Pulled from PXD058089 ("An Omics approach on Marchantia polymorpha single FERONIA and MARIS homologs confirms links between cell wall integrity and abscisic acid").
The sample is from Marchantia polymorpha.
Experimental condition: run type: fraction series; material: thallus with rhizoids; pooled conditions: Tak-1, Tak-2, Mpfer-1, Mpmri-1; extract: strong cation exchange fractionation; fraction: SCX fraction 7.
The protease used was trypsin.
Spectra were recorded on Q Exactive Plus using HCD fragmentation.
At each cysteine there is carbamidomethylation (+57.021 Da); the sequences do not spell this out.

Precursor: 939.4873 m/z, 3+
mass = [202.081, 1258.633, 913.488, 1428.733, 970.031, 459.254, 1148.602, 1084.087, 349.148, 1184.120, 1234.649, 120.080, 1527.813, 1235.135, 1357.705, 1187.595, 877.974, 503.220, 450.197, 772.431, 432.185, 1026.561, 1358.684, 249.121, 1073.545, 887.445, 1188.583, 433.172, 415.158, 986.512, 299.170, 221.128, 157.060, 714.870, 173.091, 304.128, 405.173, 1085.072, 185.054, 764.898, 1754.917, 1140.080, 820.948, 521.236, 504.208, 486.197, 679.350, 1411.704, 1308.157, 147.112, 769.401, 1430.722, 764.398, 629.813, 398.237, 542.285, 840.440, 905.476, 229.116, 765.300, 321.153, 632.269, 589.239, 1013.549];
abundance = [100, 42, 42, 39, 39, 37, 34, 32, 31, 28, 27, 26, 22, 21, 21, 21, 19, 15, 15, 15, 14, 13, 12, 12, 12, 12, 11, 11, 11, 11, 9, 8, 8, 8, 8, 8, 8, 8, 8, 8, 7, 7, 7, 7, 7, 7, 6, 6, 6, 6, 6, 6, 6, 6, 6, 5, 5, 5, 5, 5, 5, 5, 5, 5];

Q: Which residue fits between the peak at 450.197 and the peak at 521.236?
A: Difference 71.039, in line with alanine (A) (residue mass 71.037).

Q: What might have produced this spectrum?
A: SNFTAEDLLANLVAVANSVDANKPSGAK (0.99)

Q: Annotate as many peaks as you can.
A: [(202.08, "b2"), (1258.63, "y13"), (913.49, "y19^2+"), (1428.73, "y15"), (970.03, "y20^2+"), (459.25, "y5"), (1148.60, "y23^2+"), (1084.09, "y22^2+"), (349.15, "b3"), (1184.12, "y24^2+"), (1234.65, "y25^2+"), (120.08, "immonium F"), (1527.81, "y16"), (1357.71, "y14"), (1187.60, "y12"), (877.97, "y18^2+"), (503.22, "b5-H2O"), (450.20, "b4"), (772.43, "y8"), (432.19, "b4-H2O"), (1026.56, "y21^2+"), (249.12, "internal FT"), (1073.55, "y11"), (887.45, "y9"), (433.17, "b4-NH3"), (986.51, "y10"), (299.17, "internal LAN"), (221.13, "y5-H2O^2+"), (714.87, "y15^2+"), (173.09, "y4-NH3^2+"), (185.05, "b2-NH3"), (764.90, "y16^2+ isotope"), (1754.92, "y18"), (1140.08, "y23-NH3^2+"), (820.95, "y17^2+"), (521.24, "b5"), (504.21, "b5-NH3"), (679.35, "y14^2+"), (1411.70, "y15-NH3"), (1308.16, "y26^2+"), (147.11, "y1"), (764.40, "y16^2+"), (629.81, "y13^2+"), (398.24, "internal ANLV"), (229.12, "internal DL"), (765.30, "b7"), (321.15, "a3"), (632.27, "b6-H2O")]

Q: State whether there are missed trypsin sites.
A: No missed cleavages.

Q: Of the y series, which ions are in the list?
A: y1, y5, y8, y9, y10, y11, y12, y13, y14, y15, y16, y17, y18, y19, y20, y21, y22, y23, y24, y25 and y26.